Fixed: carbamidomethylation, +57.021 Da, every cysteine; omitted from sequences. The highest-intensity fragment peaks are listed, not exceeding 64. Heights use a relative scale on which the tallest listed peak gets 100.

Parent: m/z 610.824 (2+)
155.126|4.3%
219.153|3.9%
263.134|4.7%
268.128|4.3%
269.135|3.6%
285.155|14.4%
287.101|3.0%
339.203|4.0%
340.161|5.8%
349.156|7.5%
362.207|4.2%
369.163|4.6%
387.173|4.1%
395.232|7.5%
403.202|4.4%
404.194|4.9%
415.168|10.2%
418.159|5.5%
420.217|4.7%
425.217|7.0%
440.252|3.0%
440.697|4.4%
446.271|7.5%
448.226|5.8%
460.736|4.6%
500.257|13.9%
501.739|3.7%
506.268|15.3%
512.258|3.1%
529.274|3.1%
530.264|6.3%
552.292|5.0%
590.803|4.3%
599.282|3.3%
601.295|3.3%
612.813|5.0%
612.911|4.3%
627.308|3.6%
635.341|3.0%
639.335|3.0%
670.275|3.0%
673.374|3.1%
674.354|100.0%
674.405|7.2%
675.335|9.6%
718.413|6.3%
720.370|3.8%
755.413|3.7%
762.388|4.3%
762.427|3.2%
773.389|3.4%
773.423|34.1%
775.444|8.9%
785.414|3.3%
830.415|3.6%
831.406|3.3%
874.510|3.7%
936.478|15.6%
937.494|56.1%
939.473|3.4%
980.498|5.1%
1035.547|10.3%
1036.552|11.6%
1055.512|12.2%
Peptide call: GQVYVPADMLK
Certainty: 99%
Competing matches: none close
PTMs: none
Calculated mass: 1219.6271 Da
Matched intensity: 46%
Bonds covered: 6 of 10
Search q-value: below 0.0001
From protein: Phytoene synthase (BruAb1_0905, Q57DL4)
Residues: 175-185
Protein's organism: Brucella abortus
Observed mass: 1219.633 Da
Annotated peaks:
b3-NH3: 268.128
b3: 285.155
int(VYV): 362.207
int(PADM): 415.168
b4: 448.226
y4: 506.268
b5-H2O: 529.274
b5-NH3: 530.264
b6-NH3: 627.308
y6: 674.354
y7-H2O: 755.413
y7: 773.423
b8: 830.415
y8: 936.478
y9: 1035.547
y9 M+1: 1036.552

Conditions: The sample is from Brucella abortus. The sample: material: cell lysate; extract: Strep-tag affinity pull-down of MpcA (MagStrep XT beads). Proteins were subjected to digestion with trypsin. Instrument | timsTOF Pro.